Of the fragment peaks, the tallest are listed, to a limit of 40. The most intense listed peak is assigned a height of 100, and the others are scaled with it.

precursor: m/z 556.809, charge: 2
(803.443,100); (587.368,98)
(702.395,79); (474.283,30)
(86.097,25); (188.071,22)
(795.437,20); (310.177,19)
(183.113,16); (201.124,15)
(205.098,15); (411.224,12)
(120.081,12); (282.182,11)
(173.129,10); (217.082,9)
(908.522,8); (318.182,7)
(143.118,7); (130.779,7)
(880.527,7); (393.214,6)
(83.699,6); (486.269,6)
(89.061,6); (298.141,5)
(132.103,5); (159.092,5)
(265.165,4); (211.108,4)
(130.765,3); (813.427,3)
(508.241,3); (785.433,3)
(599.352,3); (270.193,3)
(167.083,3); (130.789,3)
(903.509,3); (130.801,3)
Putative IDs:
1. [Gln->pyro-Glu]-QVVTDLRLW | 99%
Modifications: cyclisation to pyroglutamate on the N-terminus | Molecular formula: C52H81N13O14 | Calculated monoisotopic mass: 1111.6026 Da | Protein: Argininosuccinate lyase (ASL, P04424) | Position in protein: 116-124 | Organism: Homo sapiens
Annotated peaks:
imm. L/I: 86.097
imm. W: 159.092
int. VT-CO: 173.129
a2: 183.113
int. VT: 201.124
y1: 205.098
b2: 211.108
int. TD: 217.082
int. LR: 270.193
a3: 282.182
b3: 310.177
y2: 318.182
b4-H2O: 393.214
b4: 411.224
y3: 474.283
int. TDLR: 486.269
b5-H2O: 508.241
y4: 587.368
y5: 702.395
y6-H2O: 785.433
b7: 795.437
y6: 803.443
a8: 880.527
b8: 908.522

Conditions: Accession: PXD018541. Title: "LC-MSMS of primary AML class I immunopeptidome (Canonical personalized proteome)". The origin of the sample is Homo sapiens. Experimental condition: material: leukemic blasts; clinical group: acute myeloid leukemia; extract: MHC class I peptides. Note that the peptides were measured with no protease digestion. The mass spectrometer was Q Exactive HF.